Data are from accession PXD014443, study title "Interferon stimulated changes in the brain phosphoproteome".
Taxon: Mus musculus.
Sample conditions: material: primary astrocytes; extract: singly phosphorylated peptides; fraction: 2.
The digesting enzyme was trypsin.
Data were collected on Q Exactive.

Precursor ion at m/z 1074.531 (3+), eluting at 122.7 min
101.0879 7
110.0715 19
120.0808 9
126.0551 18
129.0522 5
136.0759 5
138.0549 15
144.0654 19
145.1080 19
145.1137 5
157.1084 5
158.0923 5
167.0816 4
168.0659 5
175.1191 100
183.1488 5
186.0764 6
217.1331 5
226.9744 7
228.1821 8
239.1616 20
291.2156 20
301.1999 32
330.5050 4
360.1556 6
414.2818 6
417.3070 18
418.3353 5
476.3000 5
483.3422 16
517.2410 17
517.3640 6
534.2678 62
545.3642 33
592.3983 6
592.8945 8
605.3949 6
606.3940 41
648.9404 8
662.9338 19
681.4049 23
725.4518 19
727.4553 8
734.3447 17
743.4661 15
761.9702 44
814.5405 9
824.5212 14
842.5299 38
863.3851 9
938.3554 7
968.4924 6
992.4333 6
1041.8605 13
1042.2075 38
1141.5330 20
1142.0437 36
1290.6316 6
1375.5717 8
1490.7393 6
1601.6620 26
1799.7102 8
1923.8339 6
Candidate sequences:
- (itraq4)-K(itraq4)QPTVPK(itraq4)IES(ph)PEGYYEEAEPFDR | almost certain, 99%
Calculated monoisotopic mass: 3220.5695 Da; Explained intensity: 66%; Bond coverage: 14 of 22; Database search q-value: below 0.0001; Observed mass: 3220.571 Da; Residues whose order the peaks leave open: P3-T4, P6-K7, P11-E12, G13-Y15, A18-E19, P20-D22
Peak annotations:
  175.12 y1 +R
  534.27 y4 +PFD
  734.34 y6 +AE
  863.39 y7 +E
  992.43 y8 +E
  1375.57 y11 +GYY
  1601.66 y13 +PE
  417.31 b1 +(itraq4)-K(itraq4)
  545.36 b2 +Q
  743.47 b4 +PT
  842.53 b5 +V
  606.39 b7++ +PK(itraq4)
  662.93 b8++ +I
  727.46 b9++ +E
  157.11 y1-H2O
  158.09 y1-NH3
  517.24 y4-NH3
  1799.71 y15-H3PO4
  1141.53 y18-H3PO4++
  725.45 b4-H2O
  824.52 b5-H2O
  761.97 b10-H3PO4++
  517.36 a2
  814.54 a5
  1041.86 p-H3PO4+++
  360.16 int PFD
  483.34 int PK(itraq4)I
  120.08 immonium F
  136.08 immonium Y
  145.11 cleaved tag
  1142.04 y18-H3PO4++ 13C